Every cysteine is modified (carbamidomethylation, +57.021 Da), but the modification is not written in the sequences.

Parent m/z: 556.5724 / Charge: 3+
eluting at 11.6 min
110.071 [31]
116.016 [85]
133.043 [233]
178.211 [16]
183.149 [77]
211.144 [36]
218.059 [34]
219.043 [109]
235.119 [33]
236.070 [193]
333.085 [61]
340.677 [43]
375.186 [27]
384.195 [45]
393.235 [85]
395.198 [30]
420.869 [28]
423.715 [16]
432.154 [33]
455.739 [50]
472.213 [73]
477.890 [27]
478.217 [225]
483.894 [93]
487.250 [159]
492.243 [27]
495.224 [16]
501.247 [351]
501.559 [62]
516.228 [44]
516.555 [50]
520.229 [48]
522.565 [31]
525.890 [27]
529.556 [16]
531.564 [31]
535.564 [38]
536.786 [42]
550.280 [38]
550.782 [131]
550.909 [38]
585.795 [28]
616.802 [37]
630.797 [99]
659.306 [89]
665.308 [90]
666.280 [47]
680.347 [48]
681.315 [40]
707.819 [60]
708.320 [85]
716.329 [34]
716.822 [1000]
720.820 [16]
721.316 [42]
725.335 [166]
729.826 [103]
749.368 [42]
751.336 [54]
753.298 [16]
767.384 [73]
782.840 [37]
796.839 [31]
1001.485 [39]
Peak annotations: 110.071: imm(H); 133.043: imm(C(cam)); 218.059: y2-H2O+; 235.119: internal-PH; 236.070: y2+; 333.085: y3-H2O+; 340.677: b6++; 375.186: b7-H2O++; 384.195: b7++; 393.235: b3+; 395.198: internal-VHTG; 423.715: b8-H2O++; 432.154: internal-VCGD; 492.243: b9-H2O++; 501.247: b9++; 550.782: b10++; 630.797: b11++; 659.306: b12++; 680.347: b6+; 707.819: b13-H2O++; 708.320: b13-H2O++ iso1; 716.822: b13++; 749.368: b7-H2O+; 767.384: b7+; 796.839: b14++; 1001.485: b9+
Peptide matches: {"RVHTGESPHVCGDCG": "secure"}
Error: +0.8 ppm; Share of listed intensity explained: 58%; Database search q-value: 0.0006; Termini: one end was not made by the enzyme

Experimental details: Sample conditions: run type: standard; material: synthetic tryptic peptide pool. Mass spectrometer: Orbitrap Fusion ETD. Fragmentation method: HCD. The sample consists of synthetic peptides.